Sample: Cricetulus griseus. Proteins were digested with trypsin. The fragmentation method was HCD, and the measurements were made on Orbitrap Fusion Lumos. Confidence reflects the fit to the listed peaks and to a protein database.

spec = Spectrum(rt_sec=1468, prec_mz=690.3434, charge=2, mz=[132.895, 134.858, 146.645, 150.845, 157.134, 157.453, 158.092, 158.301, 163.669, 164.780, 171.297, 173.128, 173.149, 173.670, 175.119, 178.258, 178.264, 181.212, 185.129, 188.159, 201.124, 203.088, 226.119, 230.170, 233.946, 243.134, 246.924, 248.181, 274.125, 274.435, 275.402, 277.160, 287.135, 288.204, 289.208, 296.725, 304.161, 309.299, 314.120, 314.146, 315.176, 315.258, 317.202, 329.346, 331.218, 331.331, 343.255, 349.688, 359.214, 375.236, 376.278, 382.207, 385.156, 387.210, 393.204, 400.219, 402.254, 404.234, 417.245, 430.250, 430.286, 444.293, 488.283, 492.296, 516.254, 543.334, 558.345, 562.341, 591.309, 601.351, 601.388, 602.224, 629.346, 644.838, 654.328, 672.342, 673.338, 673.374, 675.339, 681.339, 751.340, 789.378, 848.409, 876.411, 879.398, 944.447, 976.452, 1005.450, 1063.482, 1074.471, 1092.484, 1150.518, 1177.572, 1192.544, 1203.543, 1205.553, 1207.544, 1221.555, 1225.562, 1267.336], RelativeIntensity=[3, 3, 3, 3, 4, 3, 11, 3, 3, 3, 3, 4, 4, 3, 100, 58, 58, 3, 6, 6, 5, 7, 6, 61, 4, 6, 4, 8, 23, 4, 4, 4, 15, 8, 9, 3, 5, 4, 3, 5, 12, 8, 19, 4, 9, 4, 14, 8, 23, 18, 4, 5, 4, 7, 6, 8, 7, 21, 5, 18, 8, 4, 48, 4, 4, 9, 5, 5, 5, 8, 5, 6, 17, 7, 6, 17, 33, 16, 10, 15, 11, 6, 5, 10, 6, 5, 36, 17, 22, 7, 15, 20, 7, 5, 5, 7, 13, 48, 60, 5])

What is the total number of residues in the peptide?
Its length is 10 residues.

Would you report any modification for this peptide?
Yes, it carries a TMT 6/10/11-plex tag on the N-terminus and carbamidomethylation on C5.

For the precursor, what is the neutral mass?
1378.672 Da [(m/z − 1.00728) × 2].

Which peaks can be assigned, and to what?
175.119 (y1 +R), 288.204 (y2 +I), 375.236 (y3 +S), 591.309 (y5 +SE), 751.340 (y6 +C(cam)), 879.398 (y7 +Q), 976.452 (y8 +P), 1063.482 (y9 +S), 317.202 (b1 +(tmt)-S), 404.234 (b2 +S), 629.346 (b4 +PQ), 789.378 (b5 +C(cam)), 876.411 (b6 +S), 1005.450 (b7 +E), 1092.484 (b8 +S), 158.092 (y1-NH3), 1074.471 (b8-H2O), 289.208 (a1), 601.351 (a4), 848.409 (a6), 681.339 (p-H2O++), 602.224 (int(PQC(cam)SE)), 230.170 (intact tag)

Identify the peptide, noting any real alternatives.
(tmt)-SSPQC(cam)SESIR
Probability: 0.99